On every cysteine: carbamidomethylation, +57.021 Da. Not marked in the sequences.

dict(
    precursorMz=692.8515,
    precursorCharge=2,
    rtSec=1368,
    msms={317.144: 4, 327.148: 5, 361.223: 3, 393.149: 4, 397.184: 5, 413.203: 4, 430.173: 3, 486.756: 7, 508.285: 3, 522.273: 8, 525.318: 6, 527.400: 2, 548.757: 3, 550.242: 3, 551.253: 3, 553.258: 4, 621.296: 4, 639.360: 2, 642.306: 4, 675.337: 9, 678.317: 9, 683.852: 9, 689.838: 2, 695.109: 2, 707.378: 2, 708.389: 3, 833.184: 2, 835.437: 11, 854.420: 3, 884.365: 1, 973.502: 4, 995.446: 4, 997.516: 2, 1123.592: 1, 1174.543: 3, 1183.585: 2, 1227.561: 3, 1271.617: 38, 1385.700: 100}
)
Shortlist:
1. LPSDHAGQAFSVR [confident]
Modified residues: none | Theoretical neutral mass: 1383.6895 Da | Precursor error: -0.8 ppm | Share of listed intensity explained: 32% | Backbone bonds with an ion: 8 of 12 | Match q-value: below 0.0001 | Protein: Multifunctional fusion protein (ribA, A0A0H3C6U2) | Position in protein: 212-224 | Observed mass: 1383.688 Da
Assigned peaks: y3 at 361.223, y4 at 508.285, y6 at 707.378, y8 at 835.437, y9++ at 486.756, y11 at 1174.543, y12 at 1271.617, b4 at 413.203, b6 at 621.296, b7 at 678.317, parent-H2O++ at 683.852

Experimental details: The sample originates from Caulobacter vibrioides NA1000. Sample details: strain: NA1000; medium: PYE. Digestion protease: trypsin. Mass spectrometer: timsTOF Pro.